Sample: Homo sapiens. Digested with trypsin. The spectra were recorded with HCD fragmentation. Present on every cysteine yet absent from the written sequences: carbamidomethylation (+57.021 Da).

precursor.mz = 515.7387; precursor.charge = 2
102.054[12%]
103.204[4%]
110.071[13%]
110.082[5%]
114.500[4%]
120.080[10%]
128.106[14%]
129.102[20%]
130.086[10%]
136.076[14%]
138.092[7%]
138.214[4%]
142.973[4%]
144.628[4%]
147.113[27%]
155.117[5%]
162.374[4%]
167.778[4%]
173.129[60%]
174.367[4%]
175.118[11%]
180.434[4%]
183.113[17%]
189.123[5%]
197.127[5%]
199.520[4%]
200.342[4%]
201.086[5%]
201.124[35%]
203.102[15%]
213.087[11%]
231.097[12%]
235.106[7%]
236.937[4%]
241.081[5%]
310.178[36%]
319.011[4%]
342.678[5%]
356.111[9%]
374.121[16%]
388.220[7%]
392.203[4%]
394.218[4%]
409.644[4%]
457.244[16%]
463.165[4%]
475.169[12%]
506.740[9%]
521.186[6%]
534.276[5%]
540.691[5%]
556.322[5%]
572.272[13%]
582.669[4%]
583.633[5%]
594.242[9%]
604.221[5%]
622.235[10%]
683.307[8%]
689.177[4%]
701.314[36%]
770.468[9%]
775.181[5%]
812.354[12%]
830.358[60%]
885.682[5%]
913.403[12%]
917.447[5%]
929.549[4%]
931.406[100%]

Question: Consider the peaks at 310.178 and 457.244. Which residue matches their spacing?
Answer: It works out to 147.066, which fits phenylalanine (F) (residue mass 147.068).

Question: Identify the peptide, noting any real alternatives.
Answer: VTEEDFYK
Conf.: 99%

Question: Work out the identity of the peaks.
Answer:
m/z 102.05: E immonium
m/z 120.08: F immonium
m/z 129.10: y1-H2O
m/z 130.09: y1-NH3
m/z 136.08: Y immonium
m/z 147.11: y1
m/z 173.13: a2
m/z 183.11: b2-H2O
m/z 201.12: b2
m/z 203.10: int TE-CO
m/z 213.09: int TE-H2O
m/z 231.10: int TE
m/z 310.18: y2
m/z 356.11: int EED-H2O
m/z 374.12: int EED
m/z 457.24: y3
m/z 475.17: int TEED
m/z 506.74: precursor-H2O 2+
m/z 521.19: int EEDF
m/z 572.27: y4
m/z 683.31: y5-H2O
m/z 701.31: y5
m/z 812.35: y6-H2O
m/z 830.36: y6
m/z 913.40: y7-H2O
m/z 931.41: y7